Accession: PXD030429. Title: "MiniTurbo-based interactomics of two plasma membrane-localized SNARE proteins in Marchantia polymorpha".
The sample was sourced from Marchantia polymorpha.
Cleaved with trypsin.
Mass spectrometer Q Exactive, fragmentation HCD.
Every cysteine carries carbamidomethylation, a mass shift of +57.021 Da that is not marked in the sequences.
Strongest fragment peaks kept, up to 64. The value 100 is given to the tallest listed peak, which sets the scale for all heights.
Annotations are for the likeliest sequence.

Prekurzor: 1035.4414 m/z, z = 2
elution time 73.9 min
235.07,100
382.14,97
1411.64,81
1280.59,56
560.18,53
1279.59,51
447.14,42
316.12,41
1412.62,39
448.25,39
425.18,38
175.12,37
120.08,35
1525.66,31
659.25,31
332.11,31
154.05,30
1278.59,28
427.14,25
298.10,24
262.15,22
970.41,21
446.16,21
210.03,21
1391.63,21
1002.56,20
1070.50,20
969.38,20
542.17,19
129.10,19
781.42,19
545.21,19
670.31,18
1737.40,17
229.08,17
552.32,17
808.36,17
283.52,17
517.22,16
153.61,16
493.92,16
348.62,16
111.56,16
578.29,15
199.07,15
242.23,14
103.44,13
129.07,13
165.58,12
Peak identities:
ion	m/z
y1 +R	175.12
y2 +S	262.15
y4 +SV	448.25
y7 +SFV	781.42
y10 +SSD	1070.50
y13 +PED	1411.64
y14 +N	1525.66
b2 +SM(+15.99)	235.07
b3 +F	382.14
b4 +Y	545.21
b5 +N	659.25
int EDS	332.11
int FYN	425.18
imm(F)	120.08
Best candidate: SM(+15.99)FYNPEDSSDSFVSVSR
Assignment confidence: high, 99%
Modifications: oxidation on M2 | Monoisotopic mass: 2068.8684 Da | Mass error: -0.1 ppm | Share of listed intensity explained: 42% | Order not shown by the fragments: S1-M2, P6-D8, S9-D11, S12-V14, S15-V16